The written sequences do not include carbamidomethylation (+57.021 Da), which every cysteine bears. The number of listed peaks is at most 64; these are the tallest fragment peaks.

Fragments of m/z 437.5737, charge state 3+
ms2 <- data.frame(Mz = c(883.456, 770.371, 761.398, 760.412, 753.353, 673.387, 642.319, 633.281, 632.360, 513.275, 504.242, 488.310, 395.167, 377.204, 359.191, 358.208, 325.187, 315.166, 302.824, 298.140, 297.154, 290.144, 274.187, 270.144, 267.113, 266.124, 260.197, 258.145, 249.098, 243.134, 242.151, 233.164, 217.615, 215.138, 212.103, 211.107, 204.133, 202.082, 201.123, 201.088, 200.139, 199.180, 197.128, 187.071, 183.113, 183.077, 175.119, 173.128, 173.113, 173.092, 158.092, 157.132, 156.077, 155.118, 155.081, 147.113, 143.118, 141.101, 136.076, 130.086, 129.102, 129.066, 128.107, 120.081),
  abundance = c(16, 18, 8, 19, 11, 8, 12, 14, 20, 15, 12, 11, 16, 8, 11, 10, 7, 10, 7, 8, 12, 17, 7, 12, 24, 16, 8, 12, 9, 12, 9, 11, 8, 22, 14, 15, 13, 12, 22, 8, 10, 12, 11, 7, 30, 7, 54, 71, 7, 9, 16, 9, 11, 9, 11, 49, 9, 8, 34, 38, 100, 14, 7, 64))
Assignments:
* 129.102 = y(1)-18
* 130.086 = y(1)-17
* 147.113 = y(1)
* 200.139 = a(2)
* 211.107 = b(2)-17
* 297.154 = b(3)-18
* 298.140 = b(3)-17
* 315.166 = b(3)
* 358.208 = y(3)-18
* 359.191 = y(3)-17
* 395.167 = internal-QEH
* 513.275 = y(4)
* 642.319 = y(5)
* 753.353 = y(6)-17
* 770.371 = y(6)
* 883.456 = y(7)
Best match: LNSLIQEHQTK, 99%
Mods: none
Formula: C56H95N17O19
Calculated monoisotopic mass: 1309.6990 Da
Bond coverage: 6 of 10
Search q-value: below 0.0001
From protein: Phage protein (PMI3475, B4F2P2)
Taxon: Proteus mirabilis
Precursor neutral mass: 1309.699 Da

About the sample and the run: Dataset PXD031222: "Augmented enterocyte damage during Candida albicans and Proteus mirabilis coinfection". Species in the dataset: Candida albicans and Proteus mirabilis HI4320. Recorded for this sample: strain: HI4320; medium: KBM cell culture medium; treatment: none (unconditioned medium); time: 5 h. Digestion: trypsin. MS instrument: Q Exactive HF.